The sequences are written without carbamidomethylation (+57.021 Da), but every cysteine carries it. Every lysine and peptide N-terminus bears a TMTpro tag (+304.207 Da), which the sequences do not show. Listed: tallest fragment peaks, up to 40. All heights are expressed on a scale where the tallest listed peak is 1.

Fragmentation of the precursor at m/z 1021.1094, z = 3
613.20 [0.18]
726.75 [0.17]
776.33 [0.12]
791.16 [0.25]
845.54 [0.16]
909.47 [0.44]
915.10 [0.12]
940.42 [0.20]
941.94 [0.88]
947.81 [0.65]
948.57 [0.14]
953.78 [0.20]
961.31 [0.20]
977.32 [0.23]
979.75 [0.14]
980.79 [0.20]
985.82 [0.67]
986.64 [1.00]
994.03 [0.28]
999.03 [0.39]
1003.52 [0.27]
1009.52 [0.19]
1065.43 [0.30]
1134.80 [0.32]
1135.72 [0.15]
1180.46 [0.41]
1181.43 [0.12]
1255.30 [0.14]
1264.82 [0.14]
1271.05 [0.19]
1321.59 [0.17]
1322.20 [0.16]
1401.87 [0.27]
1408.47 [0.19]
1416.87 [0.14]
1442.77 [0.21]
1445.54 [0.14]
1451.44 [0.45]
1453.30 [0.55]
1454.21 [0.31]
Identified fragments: 909.47 y9, 1065.43 y10 +R, 1180.46 y11 +D, 1321.59 y21²⁺, 726.75 b7²⁺, 791.16 b8²⁺ +E, 941.94 b11²⁺ +GED, 999.03 b12²⁺ +D, 1134.80 b14²⁺ +RD, 1271.05 b17²⁺ +SAN, 947.81 b20³⁺ +GED, 776.33 y8-H2O, 1181.43 y11+i
Top candidate: DDEKEPEEGEDDRDSANGEDDS (confidence 0.90)
Mods: only the fixed ones
Molecular formula: C108[13C]14H187N29[15N]4O58
Monoisotopic mass: 3060.3049 Da
Matched intensity: 39%
Bond coverage: 9 of 21
Taxon: Mus musculus
Precursor neutral mass: 3060.306 Da
Residues whose order the peaks leave open: D2-E7, G9-D11, S15-N17, G18-D20, D21-S22

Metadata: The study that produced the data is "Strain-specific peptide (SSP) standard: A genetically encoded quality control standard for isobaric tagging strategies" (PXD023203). Source organism: Mus musculus. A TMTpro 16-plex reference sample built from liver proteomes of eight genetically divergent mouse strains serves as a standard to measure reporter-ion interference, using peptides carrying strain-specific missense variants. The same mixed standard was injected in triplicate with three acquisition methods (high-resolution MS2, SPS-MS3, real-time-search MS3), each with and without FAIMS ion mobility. Experimental condition: material: liver; mixed channels: liver from 8 mouse strains (129S1/SvImJ, A/J, C57BL/6J, CAST/EiJ, NOD/ShiLtJ, NZO/HlLtJ, PWK/PhJ, WSB/EiJ). The digesting enzyme was trypsin. Instrument: Orbitrap Eclipse; fragmentation: CID. Fragment m/z values are accurate only to about 0.5.